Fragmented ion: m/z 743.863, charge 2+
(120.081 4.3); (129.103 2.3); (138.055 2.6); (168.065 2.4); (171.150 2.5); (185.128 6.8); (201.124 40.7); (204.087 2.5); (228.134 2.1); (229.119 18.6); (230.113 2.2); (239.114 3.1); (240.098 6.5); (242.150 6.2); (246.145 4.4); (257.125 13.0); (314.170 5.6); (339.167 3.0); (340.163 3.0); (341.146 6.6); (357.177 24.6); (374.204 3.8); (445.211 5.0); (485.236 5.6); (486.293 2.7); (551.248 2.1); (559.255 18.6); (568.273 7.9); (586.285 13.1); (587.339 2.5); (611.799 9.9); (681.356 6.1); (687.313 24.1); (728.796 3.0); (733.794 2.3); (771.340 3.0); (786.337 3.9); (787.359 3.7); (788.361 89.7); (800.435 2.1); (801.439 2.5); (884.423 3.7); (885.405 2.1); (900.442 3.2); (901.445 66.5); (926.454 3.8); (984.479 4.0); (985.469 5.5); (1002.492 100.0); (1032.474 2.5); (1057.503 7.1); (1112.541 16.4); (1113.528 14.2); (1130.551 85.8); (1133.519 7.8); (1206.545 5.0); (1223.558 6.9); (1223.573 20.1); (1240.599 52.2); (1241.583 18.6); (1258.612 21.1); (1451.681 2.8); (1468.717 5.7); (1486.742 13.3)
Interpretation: DIQQTLTQNMER(+10.01)
P(correct): 0.99
Modifications: a heavy SILAC label on R12; Elemental formula: C53[13C]6H101N15[15N]4O23S; Calculated mass: 1485.7121 Da; Bonds covered: 10 of 11; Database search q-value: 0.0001; From protein: Exportin-5 (XPO5, Q9HAV4); Location: 177-188; Species: Homo sapiens
Fragment ions:
m/z 185.128: y1
m/z 314.170: y2
m/z 445.211: y3
m/z 559.255: y4
m/z 687.313: y5
m/z 788.361: y6
m/z 901.445: y7
m/z 1002.492: y8
m/z 1130.551: y9
m/z 1258.612: y10
m/z 229.119: b2
m/z 357.177: b3
m/z 485.236: b4
m/z 586.285: b5
m/z 771.340: y6-NH3
m/z 884.423: y7-NH3
m/z 984.479: y8-H2O
m/z 985.469: y8-NH3
m/z 1112.541: y9-H2O
m/z 1113.528: y9-NH3
m/z 1240.599: y10-H2O
m/z 1241.583: y10-NH3
m/z 339.167: b3-H2O
m/z 568.273: b5-H2O
m/z 681.356: b6-H2O
m/z 201.124: a2
m/z 1486.742: prec
m/z 230.113: internal QT
m/z 242.150: internal IQ
m/z 257.125: internal QQ

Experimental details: organism=Homo sapiens. Experimental condition: strain: Jurkat T cells with heavy-labelled Raji B cells; material: PD-1-OST affinity-purified complexes from cell lysate; extract: Strep-Tactin affinity purification. Digested with trypsin. Data acquired on Orbitrap Fusion Lumos. Multiply charged fragments may be listed at their singly charged m/z, since the data were charge-deconvoluted.